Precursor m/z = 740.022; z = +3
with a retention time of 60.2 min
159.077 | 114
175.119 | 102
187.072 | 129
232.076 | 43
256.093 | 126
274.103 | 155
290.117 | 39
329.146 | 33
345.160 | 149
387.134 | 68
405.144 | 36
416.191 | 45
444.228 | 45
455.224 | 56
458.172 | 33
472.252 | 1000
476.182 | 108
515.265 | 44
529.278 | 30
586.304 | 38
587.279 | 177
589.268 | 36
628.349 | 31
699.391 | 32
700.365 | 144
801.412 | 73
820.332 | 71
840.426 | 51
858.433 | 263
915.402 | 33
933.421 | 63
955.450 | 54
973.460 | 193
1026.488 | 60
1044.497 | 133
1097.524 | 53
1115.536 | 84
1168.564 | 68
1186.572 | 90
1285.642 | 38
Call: DASMAIC[Carbamidomethyl]ALVAAADGTIDPAER
Probability correct: 99%
Modifications: carbamidomethylation on C7
Molecular formula: C91H152N26O34S2
Theoretical neutral mass: 2217.0406 Da
Bond coverage: 17 of 21
Protein: Tellurium resistance protein (FRAAL4961, Q0RFY7)
Residues: 32-53
Species: Frankia alni
Observed mass: 2217.044 Da
Order not fixed by the main ion series: D1-A2, C7-A8, P19-E21
Matched peaks: a2 at 159.077, y1 at 175.119, b2 at 187.072, int C[Carbamidomethyl]A at 232.076, b3-H2O at 256.093, b3 at 274.103, int ASM at 290.117, int AAAD at 329.146, int AIC[Carbamidomethyl] at 345.160, b4-H2O at 387.134, b4 at 405.144, int C[Carbamidomethyl]ALV at 444.228, y4-NH3 at 455.224, b5-H2O at 458.172, y4 at 472.252, b5 at 476.182, y5 at 587.279, b6 at 589.268, y6 at 700.365, y7 at 801.412, b8 at 820.332, y8-H2O at 840.426, y8 at 858.433, b9-H2O at 915.402, b9 at 933.421, y9-H2O at 955.450, y9 at 973.460, y10-H2O at 1026.488, y10 at 1044.497, y11-H2O at 1097.524, y11 at 1115.536, y12-H2O at 1168.564, y12 at 1186.572, y13 at 1285.642

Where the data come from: Sample: Frankia alni ACN14a. Sample details: strain: ACN14a. Protein digestion was performed with trypsin. Data acquired on Q Exactive.